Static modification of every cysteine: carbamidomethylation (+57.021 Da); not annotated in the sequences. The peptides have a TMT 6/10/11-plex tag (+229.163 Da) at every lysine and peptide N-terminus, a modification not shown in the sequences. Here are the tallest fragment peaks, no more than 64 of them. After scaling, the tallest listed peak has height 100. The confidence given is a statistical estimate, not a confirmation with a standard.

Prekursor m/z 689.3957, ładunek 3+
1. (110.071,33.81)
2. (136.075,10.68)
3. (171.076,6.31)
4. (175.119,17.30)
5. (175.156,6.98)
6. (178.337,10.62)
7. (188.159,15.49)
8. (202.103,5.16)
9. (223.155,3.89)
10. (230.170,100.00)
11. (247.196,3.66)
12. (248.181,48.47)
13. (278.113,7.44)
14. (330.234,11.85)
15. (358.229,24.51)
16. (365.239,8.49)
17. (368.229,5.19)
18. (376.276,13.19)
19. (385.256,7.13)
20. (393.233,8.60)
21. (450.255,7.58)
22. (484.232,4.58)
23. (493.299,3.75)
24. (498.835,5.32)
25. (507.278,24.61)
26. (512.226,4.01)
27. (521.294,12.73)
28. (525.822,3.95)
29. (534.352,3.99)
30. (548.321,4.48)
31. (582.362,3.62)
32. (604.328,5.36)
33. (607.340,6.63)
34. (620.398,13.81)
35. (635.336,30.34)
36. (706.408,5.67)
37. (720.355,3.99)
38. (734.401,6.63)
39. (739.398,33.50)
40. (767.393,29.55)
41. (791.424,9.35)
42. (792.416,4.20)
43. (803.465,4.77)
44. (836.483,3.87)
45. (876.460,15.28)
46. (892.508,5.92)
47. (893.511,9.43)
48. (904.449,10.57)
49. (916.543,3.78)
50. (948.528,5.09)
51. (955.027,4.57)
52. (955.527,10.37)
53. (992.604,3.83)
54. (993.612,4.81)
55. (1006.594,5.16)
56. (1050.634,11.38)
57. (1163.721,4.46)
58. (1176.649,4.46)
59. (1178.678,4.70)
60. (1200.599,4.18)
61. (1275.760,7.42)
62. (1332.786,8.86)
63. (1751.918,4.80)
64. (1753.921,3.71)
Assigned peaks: 230.170: cleaved tag, 635.336: b3, 358.229: b1, 175.119: y1, 521.294: b2, 330.234: a1, 136.075: imm. Y, 791.424: b5, 1332.786: y10, 1275.760: y9, 385.256: y3, 734.401: b4, 607.340: a3, 706.408: a4, 368.229: y3-NH3, 548.321: y4, 992.604: y6, 493.299: a2
Interpretation: QYNVGPSVSKYPLR
ID confidence: secure, 99%
Bond coverage: 9 of 13; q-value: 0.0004; Stretches of unproven order: P6-V8, S9-K10, P12-L13

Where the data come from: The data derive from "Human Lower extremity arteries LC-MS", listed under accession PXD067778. The sample was prepared from Homo sapiens. Lower extremity artery tissue from amputations; proteins digested and TMT6-labelled, pooled, analysed by LC-MS/MS on a TripleTOF 5600 with a 95 min gradient, two repeat injections. Recorded for this sample: material: lower extremity artery. enzyme=trypsin. The fragmentation method was HCD, and the measurements were made on TripleTOF 5600.